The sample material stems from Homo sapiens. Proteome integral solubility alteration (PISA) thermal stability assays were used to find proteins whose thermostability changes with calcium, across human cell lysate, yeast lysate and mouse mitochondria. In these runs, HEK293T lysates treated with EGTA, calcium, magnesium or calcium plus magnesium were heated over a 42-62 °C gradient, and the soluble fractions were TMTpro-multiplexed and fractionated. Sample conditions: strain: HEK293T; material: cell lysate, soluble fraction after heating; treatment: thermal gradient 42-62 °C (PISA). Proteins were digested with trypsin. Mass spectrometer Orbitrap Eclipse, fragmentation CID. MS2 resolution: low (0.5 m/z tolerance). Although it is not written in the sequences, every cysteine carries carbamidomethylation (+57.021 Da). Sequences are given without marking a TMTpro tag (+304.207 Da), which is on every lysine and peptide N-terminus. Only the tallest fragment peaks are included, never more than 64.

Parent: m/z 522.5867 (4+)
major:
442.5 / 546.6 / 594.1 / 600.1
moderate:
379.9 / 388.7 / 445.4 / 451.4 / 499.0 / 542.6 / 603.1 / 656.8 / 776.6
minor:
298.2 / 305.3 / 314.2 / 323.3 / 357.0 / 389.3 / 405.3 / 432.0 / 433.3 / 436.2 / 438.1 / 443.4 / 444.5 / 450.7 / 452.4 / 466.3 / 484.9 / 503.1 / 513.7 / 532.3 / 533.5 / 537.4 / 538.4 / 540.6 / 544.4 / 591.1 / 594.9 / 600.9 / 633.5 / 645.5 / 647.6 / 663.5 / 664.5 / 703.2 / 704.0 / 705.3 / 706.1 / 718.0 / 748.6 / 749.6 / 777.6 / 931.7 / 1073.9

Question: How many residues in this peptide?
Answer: Number of residues: 11.

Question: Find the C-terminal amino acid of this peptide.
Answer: Residue: lysine (K).

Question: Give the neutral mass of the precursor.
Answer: Using (m/z − 1.00728) × 4, the mass is 2086.318 Da.

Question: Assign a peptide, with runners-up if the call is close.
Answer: AVSTLIDSLKK [0.99]

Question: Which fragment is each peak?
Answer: 379.9 is b5-H2O^2+ | 388.7 is b5^2+ | 433.3 is y1-H2O | 442.5 is y2^2+ | 445.4 is b6^2+ | 451.4 is y1 | 452.4 is y1 13C | 499.0 is y3^2+ | 503.1 is b7^2+ | 537.4 is b8-H2O^2+ | 542.6 is y4^2+ | 546.6 is b8^2+ | 591.1 is y5-H2O^2+ | 594.1 is b9-H2O^2+ | 600.1 is y5^2+ | 603.1 is b9^2+ | 645.5 is b4-H2O | 647.6 is y6-H2O^2+ | 656.8 is y6^2+ | 663.5 is b4 | 664.5 is b4 13C | 776.6 is b5 | 777.6 is b5 13C

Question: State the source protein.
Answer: Protein MON2 homolog (MON2, Q7Z3U7), residues 1648 to 1658.

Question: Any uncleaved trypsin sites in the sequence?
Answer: 1, namely after K10.

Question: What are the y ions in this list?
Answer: y1, y2, y3, y4, y5 and y6.

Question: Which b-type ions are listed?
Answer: b4, b5, b6, b7, b8 and b9.